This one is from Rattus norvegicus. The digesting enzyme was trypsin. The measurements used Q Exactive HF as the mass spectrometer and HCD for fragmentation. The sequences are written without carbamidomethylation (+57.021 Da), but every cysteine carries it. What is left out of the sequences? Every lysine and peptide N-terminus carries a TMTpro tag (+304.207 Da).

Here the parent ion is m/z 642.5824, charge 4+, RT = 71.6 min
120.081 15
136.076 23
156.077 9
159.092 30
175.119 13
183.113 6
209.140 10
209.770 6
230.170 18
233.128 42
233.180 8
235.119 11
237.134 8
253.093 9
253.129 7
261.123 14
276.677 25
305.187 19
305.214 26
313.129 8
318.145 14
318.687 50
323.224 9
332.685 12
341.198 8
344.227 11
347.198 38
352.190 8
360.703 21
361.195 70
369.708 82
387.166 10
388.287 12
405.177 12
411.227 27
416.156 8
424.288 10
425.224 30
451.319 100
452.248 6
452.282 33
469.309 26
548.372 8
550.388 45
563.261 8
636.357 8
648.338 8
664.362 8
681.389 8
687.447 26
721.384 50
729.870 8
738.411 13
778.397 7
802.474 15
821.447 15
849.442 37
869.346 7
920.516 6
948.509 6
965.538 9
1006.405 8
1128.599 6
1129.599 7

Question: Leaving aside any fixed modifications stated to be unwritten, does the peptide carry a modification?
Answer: Yep: oxidation on M2.

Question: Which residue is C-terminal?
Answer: K, lysine.

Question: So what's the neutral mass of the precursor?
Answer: Using (m/z − 1.00728) × 4, the mass is 2566.300 Da.

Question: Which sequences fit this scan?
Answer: FM(ox)EGQVPYGSWYDHVK [90%]

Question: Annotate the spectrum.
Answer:
imm(F) 120.081
imm(Y) 136.076
imm(W) 159.092
cleaved tag 305.214
int. PYG 318.145
y(3) 2+ 344.227
int. PYGS 405.177
int. YDH 416.156
a(1) 424.288
y(1) 451.319
b(1) 452.282
y(2) 550.388
y(8) 2+ 648.338
b(3)-CH4SO 664.362
y(3) 687.447
b(4)-CH4SO 721.384
y(9) 2+ 729.870
y(10) 2+ 778.397
y(4) 802.474
b(5)-CH4SO 849.442
y(5)-NH3 948.509
y(5) 965.538